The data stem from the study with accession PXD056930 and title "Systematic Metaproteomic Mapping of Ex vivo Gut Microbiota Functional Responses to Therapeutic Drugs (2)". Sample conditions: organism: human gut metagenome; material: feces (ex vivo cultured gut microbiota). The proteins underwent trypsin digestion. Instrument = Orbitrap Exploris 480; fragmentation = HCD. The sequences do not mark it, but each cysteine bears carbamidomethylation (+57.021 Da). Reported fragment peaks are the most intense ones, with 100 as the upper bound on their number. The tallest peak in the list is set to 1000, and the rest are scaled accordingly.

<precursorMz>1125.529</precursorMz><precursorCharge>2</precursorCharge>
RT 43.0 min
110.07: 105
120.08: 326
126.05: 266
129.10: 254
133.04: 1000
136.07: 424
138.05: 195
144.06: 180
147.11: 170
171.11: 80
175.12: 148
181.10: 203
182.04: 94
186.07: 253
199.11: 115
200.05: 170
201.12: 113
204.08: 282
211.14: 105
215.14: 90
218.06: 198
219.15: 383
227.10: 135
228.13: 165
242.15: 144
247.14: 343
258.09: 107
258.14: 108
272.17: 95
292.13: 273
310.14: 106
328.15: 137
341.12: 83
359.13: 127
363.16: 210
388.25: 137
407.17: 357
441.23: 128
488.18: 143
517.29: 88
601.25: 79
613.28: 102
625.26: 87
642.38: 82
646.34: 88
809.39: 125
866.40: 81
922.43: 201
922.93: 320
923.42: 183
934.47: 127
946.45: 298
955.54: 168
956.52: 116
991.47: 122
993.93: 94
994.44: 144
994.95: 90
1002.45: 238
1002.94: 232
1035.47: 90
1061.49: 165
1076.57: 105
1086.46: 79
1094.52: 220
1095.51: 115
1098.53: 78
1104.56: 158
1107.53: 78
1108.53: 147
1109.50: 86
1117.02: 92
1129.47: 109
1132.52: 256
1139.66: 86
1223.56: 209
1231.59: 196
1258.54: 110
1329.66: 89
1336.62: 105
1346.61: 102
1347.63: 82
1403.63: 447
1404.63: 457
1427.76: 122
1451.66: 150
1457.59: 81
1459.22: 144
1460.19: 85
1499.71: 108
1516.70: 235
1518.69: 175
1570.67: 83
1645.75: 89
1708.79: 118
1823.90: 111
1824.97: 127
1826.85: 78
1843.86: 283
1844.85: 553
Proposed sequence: FVCPTELGDVADHYEELQK
How sure: 0.99
Not ruled out: none found
Matched intensity: 52%
Bond coverage: 15 of 18
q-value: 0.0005
Observed mass: 2249.043 Da
Fragment ions: 110.07 is imm H, 120.08 is imm F, 129.10 is y(1)-H2O, 133.04 is imm C(cam), 136.07 is imm Y, 147.11 is y(1), 219.15 is a(2), 247.14 is b(2), 258.14 is y(2)-NH3, 310.14 is int. PTE-H2O, 328.15 is int. PTE, 341.12 is int. CPT-H2O, 359.13 is int. CPT, 388.25 is y(3), 407.17 is b(3), 441.23 is int. PTEL, 488.18 is int. CPTE, 517.29 is y(4), 613.28 is int. PTELGD, 646.34 is y(5), 809.39 is y(6), 922.43 is y(16)^2+, 922.93 is y(16)^2+ iso1, 946.45 is y(7), 993.93 is y(17)-NH3^2+, 994.44 is y(17)-NH3^2+ iso1, 1002.45 is y(17)^2+, 1061.49 is y(8), 1132.52 is y(9), 1231.59 is y(10), 1346.61 is y(11), 1403.63 is y(12), 1404.63 is y(12) iso1, 1499.71 is y(13)-NH3, 1516.70 is y(13), 1645.75 is y(14), 1826.85 is y(16)-NH3, 1843.86 is y(16), 1844.85 is y(16) iso1